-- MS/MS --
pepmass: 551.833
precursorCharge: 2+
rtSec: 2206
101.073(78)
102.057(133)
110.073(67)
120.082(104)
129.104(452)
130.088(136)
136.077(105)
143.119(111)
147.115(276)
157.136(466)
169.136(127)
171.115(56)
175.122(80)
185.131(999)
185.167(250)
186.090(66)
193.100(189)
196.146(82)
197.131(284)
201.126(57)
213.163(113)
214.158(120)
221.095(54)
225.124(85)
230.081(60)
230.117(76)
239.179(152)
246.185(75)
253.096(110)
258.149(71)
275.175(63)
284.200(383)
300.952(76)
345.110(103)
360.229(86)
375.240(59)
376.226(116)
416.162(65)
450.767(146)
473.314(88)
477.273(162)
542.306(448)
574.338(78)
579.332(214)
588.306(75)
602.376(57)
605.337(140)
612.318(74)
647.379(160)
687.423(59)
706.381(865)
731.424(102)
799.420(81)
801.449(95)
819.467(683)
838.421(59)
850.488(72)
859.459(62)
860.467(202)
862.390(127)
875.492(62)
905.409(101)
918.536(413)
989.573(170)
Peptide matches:
1. LAVLTQTTQK (99%)
Backbone bonds with an ion: 9 of 9; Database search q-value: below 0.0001; Source protein: Chromosome partition protein Smc (smc, A0A9Q3SZ95); Position in protein: 685-694; Precursor neutral mass: 1101.651 Da; Order not fixed by the main ion series: none
Ions assigned:
ion	m/z
b2	185.131
y6	706.381
y7	819.467
a2	157.136
y1-18	129.104
y8	918.536
b3	284.200
y1	147.115
int(VL-28)	185.167
y9	989.573
y4	477.273
y8-18^2+	450.767
y5	605.337
y1-17	130.088
y3	376.226
int(VL)	213.163
int(AV-28)	143.119
y7-18	801.449
immonium Q	101.073
int(TQ)	230.117
y5-17	588.306
y2-17	258.149
y2	275.175
int(AV)	171.115

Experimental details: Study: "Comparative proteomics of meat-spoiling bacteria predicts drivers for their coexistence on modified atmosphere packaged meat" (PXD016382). Experimental condition: material: bacterial cells; medium: meat simulation medium; time: exponential growth phase. The protease used was trypsin. Instrument = Q Exactive HF-X; fragmentation = HCD.